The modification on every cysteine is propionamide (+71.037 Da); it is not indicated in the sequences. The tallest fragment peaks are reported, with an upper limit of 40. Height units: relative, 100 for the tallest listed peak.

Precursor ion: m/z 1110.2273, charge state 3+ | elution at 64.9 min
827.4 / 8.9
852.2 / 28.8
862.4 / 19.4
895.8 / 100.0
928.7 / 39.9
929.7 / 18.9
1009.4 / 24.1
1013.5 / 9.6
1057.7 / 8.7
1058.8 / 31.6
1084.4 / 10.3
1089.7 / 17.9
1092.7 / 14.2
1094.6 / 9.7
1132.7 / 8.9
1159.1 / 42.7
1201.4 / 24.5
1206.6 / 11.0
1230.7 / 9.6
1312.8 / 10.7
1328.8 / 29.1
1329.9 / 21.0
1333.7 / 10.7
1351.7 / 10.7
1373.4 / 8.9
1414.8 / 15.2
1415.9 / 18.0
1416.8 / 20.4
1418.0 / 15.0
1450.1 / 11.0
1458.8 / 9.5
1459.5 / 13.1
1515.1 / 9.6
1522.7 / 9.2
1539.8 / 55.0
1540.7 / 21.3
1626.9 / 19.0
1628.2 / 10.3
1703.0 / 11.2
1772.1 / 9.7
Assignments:
y8: 928.7
y9: 1057.7
y16: 1703.0
y16^2: 852.2
y17^2: 895.8
y20^2: 1009.4
y21^2: 1058.8
y30^2: 1458.8
b9: 827.4
b11: 1013.5
b14: 1312.8
b17: 1539.8
b18: 1626.9
b26^2: 1201.4
y8 13C: 929.7
b17 13C: 1540.7
Top hit: AEVLN[Deamidated]GGQGSVSIVGAVSPAGGDFTEPVTQNTLR - very likely; else AEVLNGGQ[Deamidated]GSVSIVGAVSPAGGDFTEPVTQNTLR - long shot
The site of the modification is ambiguous.
Modified residues: deamidation on N5 | Calculated mass: 3327.6583 Da | Explained intensity: 54% | Observed mass: 3327.660 Da

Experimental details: Sample conditions: run type: fraction series; organism: Methanosaeta and Candidatus Velamenicoccus archaeovorus (enrichment culture); material: cells; medium: methanogenic medium with limonene as carbon source; extract: 10 000 S pellet (10kS cells); fraction: gel slice 04. enzyme=trypsin. Instrument and fragmentation method: LTQ Orbitrap Velos, CID. Fragment tolerance: 0.5 m/z.